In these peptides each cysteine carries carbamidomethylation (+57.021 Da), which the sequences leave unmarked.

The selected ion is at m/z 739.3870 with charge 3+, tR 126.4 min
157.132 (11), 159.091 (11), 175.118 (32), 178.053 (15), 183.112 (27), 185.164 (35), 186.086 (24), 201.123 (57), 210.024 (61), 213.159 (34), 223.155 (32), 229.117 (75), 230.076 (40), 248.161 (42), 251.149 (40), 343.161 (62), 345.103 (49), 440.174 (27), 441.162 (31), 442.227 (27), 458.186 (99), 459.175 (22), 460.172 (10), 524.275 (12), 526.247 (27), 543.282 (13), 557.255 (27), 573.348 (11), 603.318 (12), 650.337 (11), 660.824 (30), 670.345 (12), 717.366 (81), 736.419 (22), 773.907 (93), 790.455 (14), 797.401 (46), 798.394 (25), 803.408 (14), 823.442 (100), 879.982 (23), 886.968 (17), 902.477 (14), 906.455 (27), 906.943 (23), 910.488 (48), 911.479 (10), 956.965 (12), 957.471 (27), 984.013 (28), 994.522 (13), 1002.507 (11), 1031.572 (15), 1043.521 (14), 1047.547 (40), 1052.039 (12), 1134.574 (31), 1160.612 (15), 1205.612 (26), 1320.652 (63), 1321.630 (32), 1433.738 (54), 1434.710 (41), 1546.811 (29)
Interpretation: LDNDLVILDASHLFESSVTK
Reliability: 0.99
Bond coverage: 15 of 19
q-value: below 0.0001
Taxon: Pseudomonas aeruginosa
Order not shown by the fragments: E15-V18, T19-K20
Explained peaks:
157.132 11 none
159.091 11 none
175.118 32 none
178.053 15 none
183.112 27 none
185.164 35 int(LV-CO)
186.086 24 none
201.123 57 a2
210.024 61 none
213.159 34 int(LV)
223.155 32 int(HL-CO)
229.117 75 b2
230.076 40 int(DN)
248.161 42 y2
251.149 40 int(HL)
343.161 62 b3
345.103 49 int(DND)
440.174 27 b4-H2O
441.162 31 b4-NH3
442.227 27 int(NDLV)
458.186 99 b4
459.175 22 none
460.172 10 none
524.275 12 y9(2+)
526.247 27 none
543.282 13 none
557.255 27 none
573.348 11 none
603.318 12 y11(2+)
650.337 11 y6
660.824 30 y12(2+)
670.345 12 b6
717.366 81 y13(2+)
736.419 22 none
773.907 93 y14(2+)
790.455 14 none
797.401 46 y7
798.394 25 none
803.408 14 none
823.442 100 y15(2+)
879.982 23 y16(2+)
886.968 17 none
902.477 14 none
906.455 27 none
906.943 23 none
910.488 48 y8
911.479 10 none
956.965 12 none
957.471 27 none
984.013 28 none
994.522 13 y18(2+)
1002.507 11 none
1031.572 15 none
1043.521 14 y19-NH3(2+)
1047.547 40 y9
1052.039 12 y19(2+)
1134.574 31 y10
1160.612 15 none
1205.612 26 y11
1320.652 63 y12
1321.630 32 none
1433.738 54 y13
1434.710 41 none
1546.811 29 y14

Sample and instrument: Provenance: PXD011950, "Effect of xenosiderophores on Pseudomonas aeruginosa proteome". In terms of species, the sample is from Pseudomonas aeruginosa PAO1. The sample: strain: PAO1; material: cell lysate; medium: iron-starvation medium. Enzymatic digestion was performed using trypsin. Data were collected on Q Exactive.